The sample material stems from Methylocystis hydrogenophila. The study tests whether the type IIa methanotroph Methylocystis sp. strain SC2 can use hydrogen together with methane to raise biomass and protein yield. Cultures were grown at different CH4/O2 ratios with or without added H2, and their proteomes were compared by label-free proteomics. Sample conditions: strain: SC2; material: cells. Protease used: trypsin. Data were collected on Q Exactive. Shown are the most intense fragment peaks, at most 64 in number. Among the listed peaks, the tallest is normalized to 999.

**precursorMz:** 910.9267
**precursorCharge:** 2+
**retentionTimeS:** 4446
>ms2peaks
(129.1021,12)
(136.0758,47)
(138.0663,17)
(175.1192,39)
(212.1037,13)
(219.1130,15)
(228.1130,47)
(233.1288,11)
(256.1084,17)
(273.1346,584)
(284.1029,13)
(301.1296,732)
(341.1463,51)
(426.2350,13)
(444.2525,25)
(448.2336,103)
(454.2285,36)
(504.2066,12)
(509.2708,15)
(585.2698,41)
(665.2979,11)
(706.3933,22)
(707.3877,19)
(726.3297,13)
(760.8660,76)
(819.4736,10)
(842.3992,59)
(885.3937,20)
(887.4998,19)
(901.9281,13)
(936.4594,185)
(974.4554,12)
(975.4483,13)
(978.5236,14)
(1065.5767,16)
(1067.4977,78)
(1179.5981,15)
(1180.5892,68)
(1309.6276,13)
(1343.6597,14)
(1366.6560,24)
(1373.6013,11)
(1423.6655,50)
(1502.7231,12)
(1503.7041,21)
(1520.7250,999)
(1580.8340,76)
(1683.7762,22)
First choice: HYPGGEIMPIYDAAMR
Probability correct: 0.99
Other possibilities: none
Formula: C81H121N21O23S2
Calculated monoisotopic mass: 1819.8386 Da
Precursor mass error: +0.2 ppm
Explained intensity: 88%
Backbone bonds with an ion: 11 of 15
Protein: Aconitate hydratase (acnA, A0A3G8M8R7)
Observed mass: 1819.839 Da
Residues the ladder does not order: P9-I10, Y11-D12, A13-M15
Peak identities:
136.0758,imm Y
175.1192,y1
212.1037,int PGG
273.1346,a2
301.1296,b2
341.1463,int PGGE
448.2336,y4
454.2285,int PGGEI
585.2698,int PGGEIM
726.3297,y6
760.8660,y14^2+
842.3992,y15^2+
885.3937,b8
901.9281,parent-H2O^2+
936.4594,y8
1067.4977,y9
1180.5892,y10
1309.6276,y11
1366.6560,y12
1423.6655,y13
1502.7231,y14-H2O
1503.7041,y14-NH3
1520.7250,y14
1683.7762,y15